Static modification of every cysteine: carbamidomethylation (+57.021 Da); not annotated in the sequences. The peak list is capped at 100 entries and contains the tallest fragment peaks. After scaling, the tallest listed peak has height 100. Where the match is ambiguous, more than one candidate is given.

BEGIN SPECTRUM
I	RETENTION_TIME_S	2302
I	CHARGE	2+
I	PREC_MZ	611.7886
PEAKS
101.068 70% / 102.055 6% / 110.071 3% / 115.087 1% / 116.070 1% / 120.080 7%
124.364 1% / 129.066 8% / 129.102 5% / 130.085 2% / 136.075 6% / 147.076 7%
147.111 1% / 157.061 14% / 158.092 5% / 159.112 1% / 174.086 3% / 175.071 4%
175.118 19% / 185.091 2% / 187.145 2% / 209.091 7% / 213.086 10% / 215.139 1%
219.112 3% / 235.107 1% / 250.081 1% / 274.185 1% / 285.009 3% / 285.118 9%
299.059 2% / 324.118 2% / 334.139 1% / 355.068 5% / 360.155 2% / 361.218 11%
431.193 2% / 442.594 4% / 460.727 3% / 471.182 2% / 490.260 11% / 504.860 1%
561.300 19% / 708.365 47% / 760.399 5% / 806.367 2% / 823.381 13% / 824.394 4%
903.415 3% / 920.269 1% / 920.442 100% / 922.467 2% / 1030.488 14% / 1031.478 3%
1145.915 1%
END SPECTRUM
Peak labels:
175.12 y(1)
274.19 y(2)
361.22 y(3)
490.26 y(4)
561.30 y(5)
708.37 y(6)
823.38 y(7)
920.44 y(8)
460.73 y(8)²⁺
175.07 b(2)
158.09 y(1)-NH3
806.37 y(7)-NH3
903.42 y(8)-NH3
1030.49 y(9)-H2O
1031.48 y(9)-NH3
157.06 b(2)-H2O
285.12 b(3)-H2O
147.08 a(2)
185.09 internal PD-CO
213.09 internal PD
219.11 internal FA
334.14 internal DFA
360.16 internal PDF
431.19 internal PDFA
102.06 Imm-E
120.08 Imm-F
ID: SSQPDFAESVR
Estimated probability: 99%
Also possible: nothing close
PTMs: none
Explained intensity: 68%
Bond coverage: 9 of 10
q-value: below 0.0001
Protein: 6-bladed beta-propeller (HMPREF9195_01693, A0AA87TE89)

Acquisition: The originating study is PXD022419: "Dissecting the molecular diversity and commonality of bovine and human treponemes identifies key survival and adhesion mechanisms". Experimental condition: material: cell pellet. Digestion protease: trypsin. Acquisition instrument: Q Exactive.